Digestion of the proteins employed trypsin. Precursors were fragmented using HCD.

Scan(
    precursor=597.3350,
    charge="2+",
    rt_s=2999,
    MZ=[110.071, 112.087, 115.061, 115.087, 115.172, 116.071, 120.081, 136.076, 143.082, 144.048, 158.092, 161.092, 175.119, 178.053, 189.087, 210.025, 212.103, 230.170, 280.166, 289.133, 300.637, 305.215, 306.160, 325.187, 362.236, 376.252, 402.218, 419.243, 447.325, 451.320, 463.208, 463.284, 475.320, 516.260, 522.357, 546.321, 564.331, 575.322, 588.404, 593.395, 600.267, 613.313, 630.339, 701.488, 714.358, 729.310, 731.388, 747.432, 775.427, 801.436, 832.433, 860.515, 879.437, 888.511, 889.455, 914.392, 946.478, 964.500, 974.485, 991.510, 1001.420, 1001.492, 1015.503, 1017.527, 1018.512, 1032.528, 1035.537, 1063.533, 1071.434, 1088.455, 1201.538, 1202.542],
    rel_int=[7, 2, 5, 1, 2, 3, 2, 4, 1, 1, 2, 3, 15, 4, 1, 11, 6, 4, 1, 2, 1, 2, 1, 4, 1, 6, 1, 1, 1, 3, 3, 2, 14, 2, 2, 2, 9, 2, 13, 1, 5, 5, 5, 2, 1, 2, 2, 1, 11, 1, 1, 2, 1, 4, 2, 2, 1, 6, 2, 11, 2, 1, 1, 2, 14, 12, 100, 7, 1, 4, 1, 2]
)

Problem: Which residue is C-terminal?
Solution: Arginine, R.

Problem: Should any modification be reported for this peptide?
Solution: Modified: yes (a TMTpro tag on the N-terminus).

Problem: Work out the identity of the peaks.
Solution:
mz,ion
175.119,y1
306.160,y2
419.243,y3
630.339,y5
731.388,y6
832.433,y7
362.236,b1
463.284,b2
564.331,b3
775.427,b5
888.511,b6
158.092,y1-NH3
289.133,y2-NH3
402.218,y3-NH3
516.260,y4-NH3
613.313,y5-NH3
714.358,y6-NH3
546.321,b3-H2O
747.432,a5
860.515,a6
112.087,imm R-NH3
305.215,intact tag

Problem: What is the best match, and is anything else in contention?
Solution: (tmtpro)-GTTPNLMR 99%

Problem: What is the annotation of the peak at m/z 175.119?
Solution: That's y1 at m/z 175.119, in other words the last residue (R), charge 1+.

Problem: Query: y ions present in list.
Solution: y1, y2, y3, y5, y6 and y7.

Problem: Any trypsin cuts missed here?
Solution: None.

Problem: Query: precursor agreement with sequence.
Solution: Theoretical m/z = 597.3352, thus error = -0.4 ppm.